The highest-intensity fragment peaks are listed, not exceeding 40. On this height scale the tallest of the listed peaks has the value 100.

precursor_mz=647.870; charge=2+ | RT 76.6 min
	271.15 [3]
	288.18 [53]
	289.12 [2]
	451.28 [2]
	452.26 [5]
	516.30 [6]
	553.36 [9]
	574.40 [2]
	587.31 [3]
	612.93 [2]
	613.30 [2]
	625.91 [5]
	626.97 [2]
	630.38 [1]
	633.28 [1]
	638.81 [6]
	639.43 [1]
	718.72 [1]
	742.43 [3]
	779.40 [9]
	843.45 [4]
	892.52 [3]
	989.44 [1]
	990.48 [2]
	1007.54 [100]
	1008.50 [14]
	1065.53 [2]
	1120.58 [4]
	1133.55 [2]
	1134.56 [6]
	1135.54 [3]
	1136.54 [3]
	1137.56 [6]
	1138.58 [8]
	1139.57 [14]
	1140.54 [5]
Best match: [TMTpro]-FTPELDLR [almost certain]
Modifications: a TMTpro tag on the N-terminus | Formula: C53[13C]7H96N12[15N]2O17 | Calculated monoisotopic mass: 1293.7253 Da | Intensity explained: 74% | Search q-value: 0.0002 | Observed mass: 1293.725 Da | Order taken from the database: P3-E4
Fragment assignments: 271.15 is y2-NH3, 288.18 is y2, 452.26 is b1, 516.30 is y4, 553.36 is b2, 638.81 is precursor-H2O++, 742.43 is y6, 779.40 is b4, 843.45 is y7, 892.52 is b5, 1007.54 is b6, 1008.50 is b6 M+1, 1120.58 is b7

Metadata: The sample originates from Streptomyces formicae. Sample details: material: whole-cell biomass; medium: SFM agar; time: 5 days growth. Peptides were generated by digestion with trypsin. Instrument used: Orbitrap Eclipse. Fragmentation used: CID. Expect fragment mass errors of up to 0.5 m/z.